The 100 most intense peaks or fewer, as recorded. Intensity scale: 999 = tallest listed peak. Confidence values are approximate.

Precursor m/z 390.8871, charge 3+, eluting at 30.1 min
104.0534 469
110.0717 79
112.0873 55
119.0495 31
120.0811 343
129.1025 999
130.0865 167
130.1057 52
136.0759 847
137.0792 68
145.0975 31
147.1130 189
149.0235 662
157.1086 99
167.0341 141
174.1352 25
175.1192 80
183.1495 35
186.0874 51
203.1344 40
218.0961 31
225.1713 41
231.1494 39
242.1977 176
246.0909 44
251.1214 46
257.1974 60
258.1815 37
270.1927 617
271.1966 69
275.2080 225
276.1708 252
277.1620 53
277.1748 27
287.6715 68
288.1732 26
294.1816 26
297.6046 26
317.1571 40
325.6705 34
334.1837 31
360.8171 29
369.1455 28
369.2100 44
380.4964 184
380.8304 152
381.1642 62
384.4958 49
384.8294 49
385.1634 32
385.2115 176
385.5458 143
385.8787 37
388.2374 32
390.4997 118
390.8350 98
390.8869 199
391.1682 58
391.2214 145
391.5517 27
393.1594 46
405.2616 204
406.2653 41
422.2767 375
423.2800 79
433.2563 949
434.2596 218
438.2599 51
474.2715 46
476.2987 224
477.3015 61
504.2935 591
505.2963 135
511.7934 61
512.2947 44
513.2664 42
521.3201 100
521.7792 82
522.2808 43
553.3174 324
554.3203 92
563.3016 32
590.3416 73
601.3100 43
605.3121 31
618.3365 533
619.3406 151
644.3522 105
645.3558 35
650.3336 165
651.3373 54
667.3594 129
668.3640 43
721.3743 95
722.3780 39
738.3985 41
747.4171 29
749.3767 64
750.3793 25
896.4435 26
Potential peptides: {"RIYANMFKK": "firm, 99%"}
Monoisotopic mass: 1169.6379 Da
Precursor mass error: +1.3 ppm
Protein match: Peptidyl-prolyl cis-trans isomerase FKBP5 (FKBP5, Q13451)
Protein positions: 407-415
Residues whose order the peaks leave open: R1-I2
Peak assignments: 129.10 y1-H2O, 433.26 b3, 136.08 imm. Y, 270.19 b2, 504.29 b4, 618.34 b5, 104.05 imm. M, 422.28 y3, 120.08 imm. F, 553.32 y4, 276.17 int. FK, 275.21 y2, 476.30 a4, 434.26 b3 M+1, 405.26 a3, 390.89 precursor(3+), 147.11 y1, 385.21 precursor-NH3(3+), 242.20 a2, 130.09 y1-NH3, 650.33 y5-NH3, 619.34 b5 M+1, 391.22 precursor(3+) M+1, 385.55 precursor-NH3(3+) M+1, 505.30 b4 M+1, 667.36 y5, 721.37 y6-NH3, 554.32 y4 M+1, 423.28 y3 M+1, 590.34 a5, 271.20 b2 M+1, 137.08 imm. Y M+1, 749.38 b6, 477.30 a4 M+1, 257.20 y2-H2O, 112.09 imm. R-NH3, 651.34 y5-NH3 M+1, 277.16 y4(2+), 130.11 y1-H2O M+1, 186.09 int. AN, 393.16 int. NMF, 246.09 int. NM, 601.31 b5-NH3, 668.36 y5 M+1, 406.27 a3 M+1, 738.40 y6, 722.38 y6-NH3 M+1, 385.88 precursor-NH3(3+) M+2, 258.18 y2-NH3, 325.67 y5-NH3(2+), 218.10 int. NM-CO, 334.18 y5(2+), 277.17 int. FK M+1, 896.44 b7, 750.38 b6 M+1

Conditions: The sample comes from Homo sapiens. The study develops serial RNA interactome capture (serIC), repeated oligo-dT purification of UV-crosslinked poly(A) RNA-protein complexes, and applies it to nuclei of proliferating K562 cells to define the nuclear RNA-binding proteome. UV-crosslinked samples are compared with non-crosslinked controls across several replicate experiments. Whole proteomes of nuclear and cytoplasmic fractions are also measured for protein abundance. Conditions of this sample: strain: K562; material: cytoplasmic fraction; extract: total protein; method: nanoLC-MS/MS Q Exactive Plus, data-dependent; fraction: unfractionated. Proteolysis: trypsin. Fragmentation was carried out by HCD.